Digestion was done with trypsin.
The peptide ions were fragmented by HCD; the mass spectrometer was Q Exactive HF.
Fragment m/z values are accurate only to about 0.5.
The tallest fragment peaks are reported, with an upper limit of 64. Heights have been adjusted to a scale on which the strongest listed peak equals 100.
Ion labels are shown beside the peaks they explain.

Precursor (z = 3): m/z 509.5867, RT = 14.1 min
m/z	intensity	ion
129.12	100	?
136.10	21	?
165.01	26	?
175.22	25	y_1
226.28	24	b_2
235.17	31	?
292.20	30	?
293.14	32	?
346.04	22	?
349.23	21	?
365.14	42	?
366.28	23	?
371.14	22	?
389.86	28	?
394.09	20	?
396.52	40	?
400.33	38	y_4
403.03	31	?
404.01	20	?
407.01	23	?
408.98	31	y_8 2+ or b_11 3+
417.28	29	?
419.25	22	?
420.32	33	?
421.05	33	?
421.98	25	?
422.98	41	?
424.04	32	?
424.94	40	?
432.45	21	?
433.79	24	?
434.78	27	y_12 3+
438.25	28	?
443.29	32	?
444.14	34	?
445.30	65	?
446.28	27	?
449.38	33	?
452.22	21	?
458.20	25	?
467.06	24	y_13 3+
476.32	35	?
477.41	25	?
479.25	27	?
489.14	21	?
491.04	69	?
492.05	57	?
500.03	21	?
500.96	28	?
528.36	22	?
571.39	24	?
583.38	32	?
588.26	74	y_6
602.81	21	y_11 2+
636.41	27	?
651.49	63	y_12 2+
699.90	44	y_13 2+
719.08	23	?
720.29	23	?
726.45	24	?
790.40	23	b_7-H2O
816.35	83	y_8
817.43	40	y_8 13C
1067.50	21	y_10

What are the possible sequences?
KPPHNHPMGMPGAR 99%

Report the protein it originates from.
Non-receptor tyrosine-protein kinase TNK1 (TNK1, Q13470), residues 563 to 576.

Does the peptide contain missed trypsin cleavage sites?
No missed cleavages.

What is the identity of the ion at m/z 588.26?
m/z 588.26 is due to y_6, that is, the last 6 residues (GMPGAR), charge 1+.

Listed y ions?
y1, y4, y6, y8, y10, y11, y12 and y13.